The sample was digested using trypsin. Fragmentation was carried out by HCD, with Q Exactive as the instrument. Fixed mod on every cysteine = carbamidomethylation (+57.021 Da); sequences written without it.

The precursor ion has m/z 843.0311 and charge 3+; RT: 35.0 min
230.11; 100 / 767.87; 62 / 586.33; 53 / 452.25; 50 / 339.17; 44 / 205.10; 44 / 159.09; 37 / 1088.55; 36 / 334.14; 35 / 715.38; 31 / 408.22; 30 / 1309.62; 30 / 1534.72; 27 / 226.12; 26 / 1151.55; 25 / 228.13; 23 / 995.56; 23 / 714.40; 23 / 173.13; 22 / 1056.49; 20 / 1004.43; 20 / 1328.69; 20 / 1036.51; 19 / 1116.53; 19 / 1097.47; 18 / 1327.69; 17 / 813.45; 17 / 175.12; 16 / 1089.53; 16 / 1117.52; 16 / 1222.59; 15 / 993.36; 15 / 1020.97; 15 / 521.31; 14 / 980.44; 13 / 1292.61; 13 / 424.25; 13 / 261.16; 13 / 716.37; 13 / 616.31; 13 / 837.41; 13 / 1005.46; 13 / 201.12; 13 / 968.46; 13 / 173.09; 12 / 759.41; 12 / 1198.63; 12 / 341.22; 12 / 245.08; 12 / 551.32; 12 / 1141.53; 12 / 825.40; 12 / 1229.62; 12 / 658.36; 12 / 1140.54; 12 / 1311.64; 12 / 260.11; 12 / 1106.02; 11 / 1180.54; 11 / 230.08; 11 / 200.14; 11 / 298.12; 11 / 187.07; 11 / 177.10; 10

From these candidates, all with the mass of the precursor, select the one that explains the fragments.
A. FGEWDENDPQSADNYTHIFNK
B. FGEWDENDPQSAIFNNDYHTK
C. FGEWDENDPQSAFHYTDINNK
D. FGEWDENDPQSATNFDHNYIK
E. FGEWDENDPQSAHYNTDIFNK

A (FGEWDENDPQSADNYTHIFNK). b and y ions that find a matching peak: 16 for A, 10 for B, 11 for C, 10 for D and 13 for E.

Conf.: firm, 99%
Interpreted peaks: 159.09 imm(W), 177.10 a2, 205.10 b2, 261.16 y2, 334.14 b3, 408.22 y3, 521.31 y4, 658.36 y5, 759.41 y6, 767.87 y13^2, 993.36 b8, 1004.43 y17^2, 1036.51 y8, 1097.47 y18^2, 1151.55 y9, 1222.59 y10, 1292.61 y11-17, 1309.62 y11, 1534.72 y13